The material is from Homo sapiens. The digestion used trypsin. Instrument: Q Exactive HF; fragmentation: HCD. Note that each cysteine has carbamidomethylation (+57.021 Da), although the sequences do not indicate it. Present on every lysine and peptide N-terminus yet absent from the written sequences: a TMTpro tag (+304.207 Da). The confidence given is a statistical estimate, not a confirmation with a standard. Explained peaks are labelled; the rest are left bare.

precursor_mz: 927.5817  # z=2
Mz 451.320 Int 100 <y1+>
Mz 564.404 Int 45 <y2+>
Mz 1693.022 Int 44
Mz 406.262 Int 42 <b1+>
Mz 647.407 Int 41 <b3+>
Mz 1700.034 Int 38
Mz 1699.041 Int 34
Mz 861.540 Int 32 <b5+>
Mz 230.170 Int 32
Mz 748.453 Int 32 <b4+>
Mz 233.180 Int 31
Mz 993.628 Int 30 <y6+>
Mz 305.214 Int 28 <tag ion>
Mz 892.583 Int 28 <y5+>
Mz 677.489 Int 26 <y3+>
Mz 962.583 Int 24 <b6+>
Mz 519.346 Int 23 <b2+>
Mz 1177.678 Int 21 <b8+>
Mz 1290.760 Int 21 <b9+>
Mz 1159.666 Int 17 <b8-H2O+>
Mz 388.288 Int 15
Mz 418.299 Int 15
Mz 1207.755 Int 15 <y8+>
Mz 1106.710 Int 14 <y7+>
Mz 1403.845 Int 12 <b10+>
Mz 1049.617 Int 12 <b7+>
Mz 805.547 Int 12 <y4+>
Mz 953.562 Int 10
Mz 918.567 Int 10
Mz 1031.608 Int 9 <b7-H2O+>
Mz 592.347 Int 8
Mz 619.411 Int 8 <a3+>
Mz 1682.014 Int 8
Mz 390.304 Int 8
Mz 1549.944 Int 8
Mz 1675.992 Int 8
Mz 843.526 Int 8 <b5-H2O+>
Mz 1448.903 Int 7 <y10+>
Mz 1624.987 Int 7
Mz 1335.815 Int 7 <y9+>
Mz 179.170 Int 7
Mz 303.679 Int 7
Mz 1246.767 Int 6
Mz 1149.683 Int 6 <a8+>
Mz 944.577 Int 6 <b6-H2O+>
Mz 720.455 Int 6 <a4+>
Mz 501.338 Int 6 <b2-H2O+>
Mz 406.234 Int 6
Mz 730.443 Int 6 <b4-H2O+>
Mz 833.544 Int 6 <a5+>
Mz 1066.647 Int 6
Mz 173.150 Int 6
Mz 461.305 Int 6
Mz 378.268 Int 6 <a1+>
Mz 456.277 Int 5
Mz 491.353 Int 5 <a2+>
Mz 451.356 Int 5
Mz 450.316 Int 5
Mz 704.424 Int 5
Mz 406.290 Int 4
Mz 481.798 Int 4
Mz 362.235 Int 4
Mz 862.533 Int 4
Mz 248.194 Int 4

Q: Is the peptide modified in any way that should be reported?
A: The answer is no.

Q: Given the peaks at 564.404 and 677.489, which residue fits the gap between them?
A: For a gap of 113.085, the match is leucine or isoleucine (L/I), with residue mass 113.084.

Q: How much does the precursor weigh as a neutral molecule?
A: That works out to 1853.149 Da: (m/z − 1.00728) × 2.

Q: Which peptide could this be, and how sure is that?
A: TLQTLTSQLLK 99%

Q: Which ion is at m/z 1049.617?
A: The signal at m/z 1049.617 is annotated b7+: the first 7 residues (TLQTLTS), charge 1+.

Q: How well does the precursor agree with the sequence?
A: Error in ppm: +0.3 (calculated m/z 927.5814).

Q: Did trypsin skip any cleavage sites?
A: None present.